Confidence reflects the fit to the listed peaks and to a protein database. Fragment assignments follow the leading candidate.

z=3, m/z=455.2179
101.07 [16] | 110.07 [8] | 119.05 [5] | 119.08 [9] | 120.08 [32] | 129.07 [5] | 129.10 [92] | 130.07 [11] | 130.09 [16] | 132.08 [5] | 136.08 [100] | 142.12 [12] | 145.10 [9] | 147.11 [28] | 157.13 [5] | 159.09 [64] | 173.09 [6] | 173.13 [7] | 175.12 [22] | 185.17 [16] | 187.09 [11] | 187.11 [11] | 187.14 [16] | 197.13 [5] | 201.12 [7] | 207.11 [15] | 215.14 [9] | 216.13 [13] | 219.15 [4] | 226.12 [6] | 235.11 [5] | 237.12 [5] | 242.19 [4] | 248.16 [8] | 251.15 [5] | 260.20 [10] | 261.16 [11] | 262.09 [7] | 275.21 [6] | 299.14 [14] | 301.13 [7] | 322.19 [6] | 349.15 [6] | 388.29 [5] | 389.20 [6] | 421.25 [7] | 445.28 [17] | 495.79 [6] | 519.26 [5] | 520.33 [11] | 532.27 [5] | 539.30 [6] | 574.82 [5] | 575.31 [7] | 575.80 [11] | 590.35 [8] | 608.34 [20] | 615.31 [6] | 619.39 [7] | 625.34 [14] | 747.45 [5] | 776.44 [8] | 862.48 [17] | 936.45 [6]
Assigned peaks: Imm-Y 136.08; y1-H2O 129.10; Imm-W 159.09; y1 147.11; y1-NH3 130.09; a2 299.14; y5 590.35; y6 776.44; y7 936.45; y2 275.21; y8++ 519.26; y3 388.29
Shortlist:
- YYTC[+57.0215]WSDLKK: 99%
Modifications: carbamidomethylation on C4; Calculated monoisotopic mass: 1362.6278 Da; Error: +3.0 ppm; Matched intensity: 42%; Bond coverage: 7 of 9; Observed mass: 1362.632 Da

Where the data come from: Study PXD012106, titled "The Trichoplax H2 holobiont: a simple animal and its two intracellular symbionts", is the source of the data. The sample is from Trichoplax sp. H2. Conditions of this sample: material: whole animals. Digestion of the proteins employed trypsin. How were the spectra acquired? On Q Exactive, using HCD.